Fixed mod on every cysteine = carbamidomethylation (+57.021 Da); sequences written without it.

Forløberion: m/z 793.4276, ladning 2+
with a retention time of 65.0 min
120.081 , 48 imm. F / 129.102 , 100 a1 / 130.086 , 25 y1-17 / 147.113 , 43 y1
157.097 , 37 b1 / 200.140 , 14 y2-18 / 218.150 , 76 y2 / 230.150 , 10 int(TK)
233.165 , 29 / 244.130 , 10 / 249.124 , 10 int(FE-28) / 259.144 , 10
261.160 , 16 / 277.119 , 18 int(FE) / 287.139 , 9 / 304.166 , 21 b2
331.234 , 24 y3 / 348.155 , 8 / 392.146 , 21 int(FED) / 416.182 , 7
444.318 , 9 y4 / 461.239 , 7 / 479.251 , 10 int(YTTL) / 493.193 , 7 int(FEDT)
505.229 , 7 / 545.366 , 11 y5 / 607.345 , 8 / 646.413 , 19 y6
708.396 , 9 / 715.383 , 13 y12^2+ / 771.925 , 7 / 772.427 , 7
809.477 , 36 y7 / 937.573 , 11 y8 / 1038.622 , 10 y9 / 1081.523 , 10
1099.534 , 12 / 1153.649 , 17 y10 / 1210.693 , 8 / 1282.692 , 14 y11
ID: [+43.0058]-LFEDTKYTTLIAK
P(correct): 99%
Lower-ranked matches: -
Calculated mass: 1584.8399 Da; Explained intensity: 79%; From protein: Testin (TES, Q9UGI8); Residues: 66-78; Organism: Homo sapiens; Residues the ladder does not order: none

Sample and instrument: Taxon: Homo sapiens. Sample details: clinical group: histologically normal; time: adult; material: natural killer cells; extract: basic reversed-phase peptide fractionation; method: basic reversed-phase fractionation, LTQ Orbitrap Elite; fraction: 19. Digestion protease: trypsin. Precursor fragmentation: HCD.